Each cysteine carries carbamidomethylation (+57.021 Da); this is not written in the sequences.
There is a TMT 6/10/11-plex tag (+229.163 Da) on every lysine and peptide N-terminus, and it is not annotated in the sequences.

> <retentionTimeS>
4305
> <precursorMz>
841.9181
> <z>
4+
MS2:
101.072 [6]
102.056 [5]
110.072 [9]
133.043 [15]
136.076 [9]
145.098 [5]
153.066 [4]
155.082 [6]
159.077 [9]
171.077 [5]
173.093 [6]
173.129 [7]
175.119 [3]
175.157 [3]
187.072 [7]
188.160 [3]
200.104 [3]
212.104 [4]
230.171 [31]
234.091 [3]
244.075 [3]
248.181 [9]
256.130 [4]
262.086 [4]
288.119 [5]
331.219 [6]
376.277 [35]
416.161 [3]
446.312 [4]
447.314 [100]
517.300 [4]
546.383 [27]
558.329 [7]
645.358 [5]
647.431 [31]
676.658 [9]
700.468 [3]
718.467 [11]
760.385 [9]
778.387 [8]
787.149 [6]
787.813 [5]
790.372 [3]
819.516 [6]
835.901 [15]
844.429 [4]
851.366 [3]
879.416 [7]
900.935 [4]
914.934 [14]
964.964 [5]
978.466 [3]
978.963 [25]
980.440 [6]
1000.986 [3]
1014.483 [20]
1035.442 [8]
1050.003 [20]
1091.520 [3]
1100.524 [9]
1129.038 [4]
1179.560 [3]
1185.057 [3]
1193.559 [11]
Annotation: y1 = 376.277 | y2 = 447.314 | y3 = 546.383 | y4 = 647.431 | y5 = 718.467 | y6 = 819.516 | b1 = 331.219 | b2 = 517.300 | b3 = 645.358 | b4 = 760.385 | b6 = 1035.442 | b8^2+ = 778.387 | b9^2+ = 835.901 | b10^2+ = 879.416 | b11^2+ = 914.934 | b12^2+ = 978.963 | b13^2+ = 1014.483 | b14^2+ = 1050.003 | b15^2+ = 1100.524 | b16^2+ = 1129.038 | b17^2+ = 1193.559 | b15-H2O^2+ = 1091.520 | internal AT-CO = 145.098 | internal AT-H2O = 155.082 | internal SA = 159.077 | internal AT = 173.093 | internal GE = 187.072 | internal AQ = 200.104 | internal CT-CO = 234.091 | internal CT-H2O = 244.075 | internal CT = 262.086 | internal TGE = 288.119 | immonium Q = 101.072 | immonium E = 102.056 | immonium C(cam) = 133.043 | immonium Y = 136.076 | tag ion = 230.171
First choice: TWQDCDYKDSAQAATGECTATVAK
ID confidence: near certain, 99%
Elemental formula: C134[13C]12H229N34[15N]3O49S2
Theoretical neutral mass: 3363.6320 Da
Precursor error: +3.4 ppm
Backbone bonds with an ion: 21 of 23
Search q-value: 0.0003
Organism: Bos taurus
Stretches of unproven order: C5-D6, Y7-K8

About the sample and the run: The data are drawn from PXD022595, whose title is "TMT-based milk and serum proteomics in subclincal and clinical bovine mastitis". This one is from Bos taurus. The sample: material: serum. The digestion used trypsin. Instrument of acquisition: Q Exactive.